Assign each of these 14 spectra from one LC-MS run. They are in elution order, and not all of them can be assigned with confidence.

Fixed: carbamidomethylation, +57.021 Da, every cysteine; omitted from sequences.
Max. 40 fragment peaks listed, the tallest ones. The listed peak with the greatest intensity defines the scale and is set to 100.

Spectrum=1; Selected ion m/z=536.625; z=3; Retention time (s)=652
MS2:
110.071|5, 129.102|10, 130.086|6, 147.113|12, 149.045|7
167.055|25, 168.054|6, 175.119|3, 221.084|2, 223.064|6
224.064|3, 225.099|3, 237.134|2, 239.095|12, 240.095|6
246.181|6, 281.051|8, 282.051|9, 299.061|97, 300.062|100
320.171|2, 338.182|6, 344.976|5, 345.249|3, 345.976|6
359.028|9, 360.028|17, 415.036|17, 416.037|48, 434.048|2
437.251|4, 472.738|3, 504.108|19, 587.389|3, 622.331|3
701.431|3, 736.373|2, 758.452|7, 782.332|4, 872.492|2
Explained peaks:
* 110.071 = imm H
* 129.102 = y1-18
* 130.086 = y1-17
* 147.113 = y1
* 246.181 = y2
* 320.171 = b3-18
* 338.182 = b3
* 345.249 = y3
* 437.251 = b4
* 587.389 = y4
* 622.331 = b6
* 701.431 = y5
* 736.373 = b7
* 758.452 = y6
* 872.492 = y7
Putative peptide: LSHVGQNNGNK(+114.04)VVK (prob. 90%)

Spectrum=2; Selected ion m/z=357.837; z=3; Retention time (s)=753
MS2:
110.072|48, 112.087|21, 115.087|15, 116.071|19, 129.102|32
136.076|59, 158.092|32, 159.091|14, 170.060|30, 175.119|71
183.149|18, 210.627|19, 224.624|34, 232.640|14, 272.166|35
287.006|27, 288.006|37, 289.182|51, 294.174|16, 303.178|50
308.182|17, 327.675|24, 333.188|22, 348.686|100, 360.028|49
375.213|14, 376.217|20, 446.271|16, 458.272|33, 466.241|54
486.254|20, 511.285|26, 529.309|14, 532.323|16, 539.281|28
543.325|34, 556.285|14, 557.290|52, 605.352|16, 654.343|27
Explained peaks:
* 110.072 = imm H
* 112.087 = imm R-17
* 158.092 = y1-17
* 159.091 = imm W
* 175.119 = y1
Putative peptide: WGGESTHAAR (prob. 60%); alternatively anything else (prob. 40%)

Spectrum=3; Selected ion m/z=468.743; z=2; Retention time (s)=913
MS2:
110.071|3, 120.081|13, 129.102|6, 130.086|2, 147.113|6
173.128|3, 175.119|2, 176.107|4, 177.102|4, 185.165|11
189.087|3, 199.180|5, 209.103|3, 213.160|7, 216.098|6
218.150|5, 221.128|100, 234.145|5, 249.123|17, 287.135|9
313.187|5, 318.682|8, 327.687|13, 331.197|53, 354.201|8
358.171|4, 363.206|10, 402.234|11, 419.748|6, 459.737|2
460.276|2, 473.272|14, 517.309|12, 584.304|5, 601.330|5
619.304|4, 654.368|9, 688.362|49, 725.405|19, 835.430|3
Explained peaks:
* 120.081 = imm F
* 129.102 = y1-18
* 130.086 = y1-17
* 147.113 = y1
* 216.098 = int. SQ
* 221.128 = a2
* 234.145 = y2
* 249.123 = b2
* 287.135 = int. SQA
* 313.187 = y3-18
* 331.197 = y3
* 358.171 = int. SQAA
* 402.234 = y4
* 459.737 = parent-18(2+)
* 473.272 = y5
* 584.304 = y6-17
* 601.330 = y6
* 688.362 = y7
* 835.430 = y8
Putative peptide: TFSQAAPSK (prob. 99%)

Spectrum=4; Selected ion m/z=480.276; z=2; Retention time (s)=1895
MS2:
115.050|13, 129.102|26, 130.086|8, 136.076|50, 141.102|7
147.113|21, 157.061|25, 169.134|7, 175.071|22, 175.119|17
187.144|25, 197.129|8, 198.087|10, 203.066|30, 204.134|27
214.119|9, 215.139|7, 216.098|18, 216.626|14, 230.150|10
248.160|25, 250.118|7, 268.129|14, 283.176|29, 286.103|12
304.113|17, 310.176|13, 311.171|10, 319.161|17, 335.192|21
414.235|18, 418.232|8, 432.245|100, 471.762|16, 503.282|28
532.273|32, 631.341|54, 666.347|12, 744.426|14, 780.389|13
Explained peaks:
* 175.119 = y1
* 471.762 = parent-17(2+)
Putative peptide: RLCEIIR (prob. 50%); alternatively GGIDQRKGK with an M+1 precursor (prob. 10%); alternatively anything else (prob. 40%)
Different peptides fit this precursor.
Likely also present: GGTLVNVDGK (2+, m/z 480.26): b2 115.050, y1 147.113, y2 204.134, b3 216.098, y3 319.161, y4 418.232, y5 532.273, y6 631.341, y7 744.426

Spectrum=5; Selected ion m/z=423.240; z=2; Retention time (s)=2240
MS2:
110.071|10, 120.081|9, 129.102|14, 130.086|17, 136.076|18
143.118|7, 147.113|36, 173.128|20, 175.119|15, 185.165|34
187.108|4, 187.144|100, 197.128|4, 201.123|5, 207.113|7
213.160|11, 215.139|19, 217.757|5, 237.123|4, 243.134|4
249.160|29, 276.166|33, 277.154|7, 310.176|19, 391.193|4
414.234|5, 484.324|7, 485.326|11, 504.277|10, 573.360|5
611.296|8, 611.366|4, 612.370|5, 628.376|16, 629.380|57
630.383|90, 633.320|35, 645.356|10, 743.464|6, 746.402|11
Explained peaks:
* 175.119 = y1
* 185.165 = a2
* 213.160 = b2
* 276.166 = y2
* 391.193 = y3
* 414.234 = parent-18(2+)
* 504.277 = y4
* 633.320 = y5
* 746.402 = y6
Putative peptide: VLELDTR (prob. 99%)

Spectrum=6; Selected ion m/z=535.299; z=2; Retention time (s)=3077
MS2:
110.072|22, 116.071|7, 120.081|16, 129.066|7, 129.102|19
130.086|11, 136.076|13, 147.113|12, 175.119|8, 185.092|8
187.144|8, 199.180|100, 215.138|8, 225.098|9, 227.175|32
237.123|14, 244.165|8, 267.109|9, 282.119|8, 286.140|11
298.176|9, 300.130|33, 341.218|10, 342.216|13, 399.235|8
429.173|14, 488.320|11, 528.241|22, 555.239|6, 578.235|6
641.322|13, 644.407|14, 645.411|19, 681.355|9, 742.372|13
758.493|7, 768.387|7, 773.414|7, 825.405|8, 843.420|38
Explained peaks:
* 110.072 = imm H
* 187.144 = int. IT-28
* 199.180 = a2
* 215.138 = int. IT
* 225.098 = int. HS
* 227.175 = b2
* 267.109 = int. EH
* 282.119 = y3-18
* 300.130 = y3
* 429.173 = y4
* 528.241 = y5
* 641.322 = y6
* 742.372 = y7
* 825.405 = y8-18
* 843.420 = y8
Putative peptide: LITTIVEHSG (prob. 99%)

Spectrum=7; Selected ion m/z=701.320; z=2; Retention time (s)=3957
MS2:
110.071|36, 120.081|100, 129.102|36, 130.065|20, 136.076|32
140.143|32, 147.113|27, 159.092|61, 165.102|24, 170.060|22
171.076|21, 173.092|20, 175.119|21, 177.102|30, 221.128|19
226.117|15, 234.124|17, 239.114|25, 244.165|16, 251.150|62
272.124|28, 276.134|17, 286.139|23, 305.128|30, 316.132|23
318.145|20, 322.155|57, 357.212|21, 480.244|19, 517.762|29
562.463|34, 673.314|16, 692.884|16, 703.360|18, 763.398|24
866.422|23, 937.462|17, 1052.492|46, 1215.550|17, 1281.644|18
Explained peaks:
* 129.102 = y1-18
* 136.076 = imm Y
* 147.113 = y1
* 159.092 = imm W
* 322.155 = a2
* 703.360 = y6
* 866.422 = y7
* 937.462 = y8
* 1052.492 = y9
* 1215.550 = y10
Putative peptide: WYDAYGEQLEK (prob. 99%)

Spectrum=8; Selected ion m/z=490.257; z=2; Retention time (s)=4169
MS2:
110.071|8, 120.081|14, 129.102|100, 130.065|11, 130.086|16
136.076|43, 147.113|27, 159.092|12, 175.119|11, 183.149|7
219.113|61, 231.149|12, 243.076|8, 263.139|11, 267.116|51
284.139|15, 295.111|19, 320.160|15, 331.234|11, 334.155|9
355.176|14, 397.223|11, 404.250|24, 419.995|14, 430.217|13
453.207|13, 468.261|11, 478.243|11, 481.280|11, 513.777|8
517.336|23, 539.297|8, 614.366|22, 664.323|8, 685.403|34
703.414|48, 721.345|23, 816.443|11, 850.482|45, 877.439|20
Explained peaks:
* 129.102 = y1-18
* 130.086 = y1-17
* 136.076 = imm Y
* 147.113 = y1
* 159.092 = imm W
* 267.116 = a2
* 295.111 = b2
* 331.234 = y3
* 355.176 = int. APW
* 397.223 = int. PWI
* 468.261 = int. APWI
* 614.366 = y5
* 685.403 = y6
* 816.443 = y7
Putative peptide: YMAPWIAK (prob. 99%)
Likely also present: KFWLGSLK (2+, m/z 489.79): y4 404.250, y5 517.336, y6 703.414, y7 850.482

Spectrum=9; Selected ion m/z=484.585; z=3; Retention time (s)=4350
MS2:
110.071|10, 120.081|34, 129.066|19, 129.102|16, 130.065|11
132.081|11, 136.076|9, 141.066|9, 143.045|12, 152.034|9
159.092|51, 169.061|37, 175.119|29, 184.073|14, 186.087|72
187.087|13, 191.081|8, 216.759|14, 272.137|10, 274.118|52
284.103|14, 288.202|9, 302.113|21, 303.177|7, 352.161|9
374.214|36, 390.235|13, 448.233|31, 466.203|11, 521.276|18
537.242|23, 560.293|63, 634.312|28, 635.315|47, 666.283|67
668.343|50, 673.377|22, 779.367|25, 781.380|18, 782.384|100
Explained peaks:
* 110.071 = imm H
* 159.092 = imm W
* 175.119 = y1
* 272.137 = y4-17(2+)
* 303.177 = y2
* 352.161 = b3
* 374.214 = y3
* 466.203 = b4
* 537.242 = b5
* 560.293 = y4
* 666.283 = b6
* 673.377 = y5
* 779.367 = b7
Putative peptide: (+42.01)-ATHNAEILWAQR (prob. 99%)

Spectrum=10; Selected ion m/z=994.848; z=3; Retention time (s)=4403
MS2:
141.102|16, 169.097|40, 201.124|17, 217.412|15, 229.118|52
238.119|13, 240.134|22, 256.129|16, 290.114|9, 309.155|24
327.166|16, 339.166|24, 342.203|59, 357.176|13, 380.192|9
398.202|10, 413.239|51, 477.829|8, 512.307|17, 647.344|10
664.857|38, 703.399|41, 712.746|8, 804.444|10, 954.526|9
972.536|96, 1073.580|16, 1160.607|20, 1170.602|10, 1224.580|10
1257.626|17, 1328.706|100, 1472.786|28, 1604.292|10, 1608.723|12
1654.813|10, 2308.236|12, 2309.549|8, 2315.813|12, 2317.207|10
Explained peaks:
* 141.102 = int. PA-28
* 169.097 = int. PA
* 201.124 = a2
* 229.118 = b2
* 238.119 = int. SPA-18
* 240.134 = int. PAA
* 256.129 = int. SPA
* 327.166 = int. SPAA
* 342.203 = b3
* 357.176 = int. PAST
* 398.202 = int. PAASA
* 413.239 = b4
* 512.307 = b5
* 664.857 = y14(2+)
* 703.399 = y7
* 804.444 = y8
* 954.526 = y10-18
* 972.536 = y10
* 1073.580 = y11
* 1160.607 = y12
* 1170.602 = b10
* 1257.626 = b11
* 1328.706 = y14
* 1654.813 = b16
Putative peptide: DLLAVDSK(+114.04)DVSPAASAPASTPATPVSSVSK (prob. 90%)

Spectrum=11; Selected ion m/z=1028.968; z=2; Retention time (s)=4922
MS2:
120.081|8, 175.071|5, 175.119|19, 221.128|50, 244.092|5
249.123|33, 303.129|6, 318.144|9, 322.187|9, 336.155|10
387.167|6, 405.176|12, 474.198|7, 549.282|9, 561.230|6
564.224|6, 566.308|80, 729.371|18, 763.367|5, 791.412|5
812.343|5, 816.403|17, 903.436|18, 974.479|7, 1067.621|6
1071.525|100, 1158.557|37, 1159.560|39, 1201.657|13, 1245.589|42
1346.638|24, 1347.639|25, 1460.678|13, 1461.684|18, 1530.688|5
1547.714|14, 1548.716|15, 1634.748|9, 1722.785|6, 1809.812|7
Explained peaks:
* 120.081 = imm F
* 175.071 = int. SS
* 175.119 = y1
* 221.128 = a2
* 249.123 = b2
* 303.129 = int. SNT
* 318.144 = b3-18
* 322.187 = y2
* 336.155 = b3
* 405.176 = b4-18
* 549.282 = y4-17
* 566.308 = y4
* 729.371 = y5
* 812.343 = b8
* 816.403 = y6
* 903.436 = y7
* 974.479 = y8
* 1071.525 = y9
* 1158.557 = y10
* 1159.560 = y10 M+1
* 1245.589 = y11
* 1346.638 = y12
* 1347.639 = y12 M+1
* 1460.678 = y13
* 1461.684 = y13 M+1
* 1530.688 = y14-17
* 1547.714 = y14
* 1548.716 = y14 M+1
* 1634.748 = y15
Putative peptide: TFSSSSNTSSPASSYPFFR (prob. 99%)

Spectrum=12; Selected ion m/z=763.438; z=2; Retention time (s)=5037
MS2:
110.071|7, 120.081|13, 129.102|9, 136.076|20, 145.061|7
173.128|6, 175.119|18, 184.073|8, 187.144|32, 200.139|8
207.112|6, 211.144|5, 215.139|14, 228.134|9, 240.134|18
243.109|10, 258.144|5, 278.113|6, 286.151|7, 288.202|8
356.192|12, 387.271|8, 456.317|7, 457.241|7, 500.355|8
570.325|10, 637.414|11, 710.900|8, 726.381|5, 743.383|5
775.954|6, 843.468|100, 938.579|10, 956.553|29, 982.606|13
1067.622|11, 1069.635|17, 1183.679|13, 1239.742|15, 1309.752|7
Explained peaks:
* 175.119 = y1
* 187.144 = a2
* 200.139 = int. NL-28
* 211.144 = int. LP
* 215.139 = b2
* 228.134 = int. NL
* 243.109 = int. QN
* 356.192 = int. LQN
* 457.241 = b4
* 570.325 = b5
* 843.468 = y8
* 956.553 = y9
* 1069.635 = y10
* 1183.679 = y11
Putative peptide: TLQNLLPNASLSVR (prob. 90%)

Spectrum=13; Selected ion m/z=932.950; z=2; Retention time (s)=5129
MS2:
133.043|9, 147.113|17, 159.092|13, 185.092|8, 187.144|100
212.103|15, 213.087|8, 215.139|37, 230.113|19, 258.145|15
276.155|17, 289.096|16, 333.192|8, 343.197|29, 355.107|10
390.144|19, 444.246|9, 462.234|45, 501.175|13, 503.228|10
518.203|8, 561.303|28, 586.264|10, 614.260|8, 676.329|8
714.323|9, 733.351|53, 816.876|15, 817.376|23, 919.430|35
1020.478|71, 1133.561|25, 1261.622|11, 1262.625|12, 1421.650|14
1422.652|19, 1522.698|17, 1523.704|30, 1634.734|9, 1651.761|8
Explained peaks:
* 133.043 = imm C(cam)
* 147.113 = y1
* 159.092 = imm W
* 187.144 = a2
* 212.103 = int. QT-18
* 215.139 = b2
* 230.113 = int. QT
* 258.145 = y2-18
* 276.155 = y2
* 289.096 = int. CQ
* 343.197 = b3
* 390.144 = int. QTC
* 444.246 = b4
* 462.234 = y3
* 503.228 = int. IQTC
* 518.203 = int. QTCQ
* 561.303 = y4
* 586.264 = b5-18
* 676.329 = y5
* 714.323 = b6-18
* 733.351 = y6
* 816.876 = y13-18(2+)
* 817.376 = y13-17(2+)
* 919.430 = y7
* 1020.478 = y8
* 1133.561 = y9
* 1261.622 = y10
* 1262.625 = y10 M+1
* 1421.650 = y11
* 1422.652 = y11 M+1
* 1522.698 = y12
* 1523.704 = y12 M+1
Putative peptide: TIQTCQITWGDVWEK (prob. 99%)

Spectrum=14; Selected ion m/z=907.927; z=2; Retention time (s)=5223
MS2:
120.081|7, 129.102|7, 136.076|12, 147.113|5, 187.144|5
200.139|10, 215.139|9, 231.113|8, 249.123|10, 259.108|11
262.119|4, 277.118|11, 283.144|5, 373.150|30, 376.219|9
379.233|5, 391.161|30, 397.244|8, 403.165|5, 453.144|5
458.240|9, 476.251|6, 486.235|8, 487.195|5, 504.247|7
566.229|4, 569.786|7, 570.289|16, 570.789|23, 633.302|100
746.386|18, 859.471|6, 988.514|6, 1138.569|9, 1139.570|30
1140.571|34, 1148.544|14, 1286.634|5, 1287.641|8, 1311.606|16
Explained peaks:
* 120.081 = imm F
* 129.102 = y1-18
* 136.076 = imm Y
* 147.113 = y1
* 249.123 = a2
* 259.108 = b2-18
* 262.119 = int. FN
* 277.118 = b2
* 373.150 = b3-18
* 376.219 = y3
* 391.161 = b3
* 403.165 = int. CEL
* 453.144 = int. YCE
* 476.251 = a4
* 486.235 = b4-18
* 487.195 = int. PCTQ
* 504.247 = b4
* 566.229 = int. IYCE
* 633.302 = y5
* 746.386 = y6
* 859.471 = y7
* 988.514 = y8
* 1148.544 = y9
* 1311.606 = y10
Putative peptide: EFNIYCELLPCTQK (prob. 99%)

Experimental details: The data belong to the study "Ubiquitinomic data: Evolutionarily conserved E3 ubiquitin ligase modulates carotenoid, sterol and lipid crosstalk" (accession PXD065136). The sample under study is from Phaffia rhodozyma. The sample: strain: CBS 6938; material: cells; time: 12 h culture; extract: K-ε-GG ubiquitin remnant peptide enrichment. Digestion of the proteins employed trypsin. The spectra come from Q Exactive HF-X, and fragmentation was by HCD.